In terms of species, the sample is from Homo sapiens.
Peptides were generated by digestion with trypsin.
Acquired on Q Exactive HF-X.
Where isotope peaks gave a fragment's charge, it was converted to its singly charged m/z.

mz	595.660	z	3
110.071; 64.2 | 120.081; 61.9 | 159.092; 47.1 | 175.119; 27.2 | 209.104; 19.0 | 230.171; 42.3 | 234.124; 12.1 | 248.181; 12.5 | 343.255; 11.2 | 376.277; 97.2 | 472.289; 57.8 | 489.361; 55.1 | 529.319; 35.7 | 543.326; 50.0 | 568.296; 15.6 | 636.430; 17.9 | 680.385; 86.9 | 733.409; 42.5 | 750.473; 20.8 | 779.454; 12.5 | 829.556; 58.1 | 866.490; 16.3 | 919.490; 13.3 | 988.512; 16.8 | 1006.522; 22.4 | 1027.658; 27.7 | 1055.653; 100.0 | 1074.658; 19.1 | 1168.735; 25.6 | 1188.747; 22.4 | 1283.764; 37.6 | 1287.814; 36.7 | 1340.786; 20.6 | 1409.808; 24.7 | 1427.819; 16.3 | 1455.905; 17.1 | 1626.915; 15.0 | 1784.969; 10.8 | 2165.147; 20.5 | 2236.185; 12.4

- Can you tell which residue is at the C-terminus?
  Arginine, R.

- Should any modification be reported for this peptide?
  Yes, record a TMT 6/10/11-plex tag on the N-terminus.

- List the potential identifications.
  (tmt)-IADFGWSVHAPSLR, firm

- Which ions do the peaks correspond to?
  y6	680.385
imm H	110.071
imm F	120.081
y4	472.289
y5	543.326
imm W	159.092
b5	733.409
intact tag	230.171
b3	529.319
y1	175.119
b7	1006.522
internal HA	209.104
b7-18	988.512
y8	866.490
b6	919.490
y7	779.454
b1	343.255
precursor	1784.969

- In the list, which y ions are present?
  y1, y4, y5, y6, y7 and y8.

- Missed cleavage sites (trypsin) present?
  There are none.